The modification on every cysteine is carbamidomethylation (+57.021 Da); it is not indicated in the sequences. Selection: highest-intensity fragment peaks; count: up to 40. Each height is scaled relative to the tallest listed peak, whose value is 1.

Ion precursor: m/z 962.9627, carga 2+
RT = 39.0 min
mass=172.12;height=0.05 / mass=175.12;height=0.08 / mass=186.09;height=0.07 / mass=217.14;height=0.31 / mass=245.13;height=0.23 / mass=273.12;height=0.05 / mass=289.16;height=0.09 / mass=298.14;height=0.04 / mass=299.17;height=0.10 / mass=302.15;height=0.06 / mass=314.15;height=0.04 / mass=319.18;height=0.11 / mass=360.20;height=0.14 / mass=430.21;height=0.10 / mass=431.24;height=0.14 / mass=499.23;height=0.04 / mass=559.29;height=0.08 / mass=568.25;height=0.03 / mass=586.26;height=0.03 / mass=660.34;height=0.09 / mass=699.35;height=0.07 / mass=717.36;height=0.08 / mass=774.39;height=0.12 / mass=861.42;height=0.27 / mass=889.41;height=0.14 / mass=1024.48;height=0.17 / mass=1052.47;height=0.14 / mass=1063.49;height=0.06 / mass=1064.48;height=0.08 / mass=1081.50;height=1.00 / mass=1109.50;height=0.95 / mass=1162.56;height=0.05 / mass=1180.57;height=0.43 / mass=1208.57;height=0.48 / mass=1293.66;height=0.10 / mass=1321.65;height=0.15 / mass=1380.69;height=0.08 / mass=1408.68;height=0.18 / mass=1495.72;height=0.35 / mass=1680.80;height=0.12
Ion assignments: y1 (175.12) | y2 (289.16) | y3 (360.20) | y4 (431.24) | y5 (559.29) | y6 (660.34) | y7 (774.39) | y8 (889.41) | y9 (1052.47) | y10 (1109.50) | y11 (1208.57) | y12 (1321.65) | y13 (1408.68) | y14 (1495.72) | y16 (1680.80) | b2 (245.13) | b3 (302.15) | b4 (430.21) | b7 (717.36) | b5-H2O (499.23) | b6-H2O (586.26) | b7-H2O (699.35) | a2 (217.14) | GQ internal (186.09) | GQS internal (273.12) | LGQ internal (299.17)
Ranked matches: {"MLGQSSLVGYS(fo)NTQAANR": "uncertain"}

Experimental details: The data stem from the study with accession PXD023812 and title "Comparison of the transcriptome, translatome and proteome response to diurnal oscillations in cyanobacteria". This one is from Synechocystis sp. PCC 6803 substr. GT-I. Conditions of this sample: strain: PCC 6803 substrain GT-I; material: cells; medium: BG-11; setting: turbidostat photobioreactor, artificial day-night light regime, 7% CO2. Enzymatic digestion was performed using trypsin. Tandem mass spectra were obtained on Q Exactive HF by means of HCD fragmentation.